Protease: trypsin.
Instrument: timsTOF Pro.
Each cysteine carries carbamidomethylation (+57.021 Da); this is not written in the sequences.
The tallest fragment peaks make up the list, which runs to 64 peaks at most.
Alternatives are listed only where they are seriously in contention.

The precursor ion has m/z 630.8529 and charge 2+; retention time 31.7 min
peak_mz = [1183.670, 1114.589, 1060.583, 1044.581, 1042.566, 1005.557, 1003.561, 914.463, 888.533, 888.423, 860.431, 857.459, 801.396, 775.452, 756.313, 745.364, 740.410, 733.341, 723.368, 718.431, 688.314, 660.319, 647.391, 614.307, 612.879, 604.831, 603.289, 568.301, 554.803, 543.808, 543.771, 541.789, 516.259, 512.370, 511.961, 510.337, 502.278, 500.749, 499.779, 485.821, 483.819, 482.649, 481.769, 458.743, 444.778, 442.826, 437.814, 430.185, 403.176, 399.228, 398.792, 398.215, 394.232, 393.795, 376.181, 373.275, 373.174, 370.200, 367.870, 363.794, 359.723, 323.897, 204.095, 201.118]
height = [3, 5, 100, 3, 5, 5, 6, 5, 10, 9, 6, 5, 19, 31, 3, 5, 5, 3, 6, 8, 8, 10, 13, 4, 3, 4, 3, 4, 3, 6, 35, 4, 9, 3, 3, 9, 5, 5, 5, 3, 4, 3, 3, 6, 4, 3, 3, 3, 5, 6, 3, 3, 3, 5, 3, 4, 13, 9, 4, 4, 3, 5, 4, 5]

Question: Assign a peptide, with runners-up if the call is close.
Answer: SIGDLGAHHLLK, probability 99%

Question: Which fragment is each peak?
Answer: 201.118 (b2), 359.723 (y6²⁺), 373.174 (b4), 373.275 (y3), 376.181 (b8²⁺), 444.778 (y8²⁺), 502.278 (y9²⁺), 510.337 (y4), 614.307 (b7), 647.391 (y5), 718.431 (y6), 775.452 (y7), 860.431 (a9), 888.423 (b9), 888.533 (y8), 1003.561 (y9), 1042.566 (y10-H2O), 1060.583 (y10), 1114.589 (b11)

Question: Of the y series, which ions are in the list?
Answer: y3, y4, y5, y6, y7, y8, y9 and y10.

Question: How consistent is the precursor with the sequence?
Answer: m/z calculated: 630.8566. Resulting error: -5.8 ppm.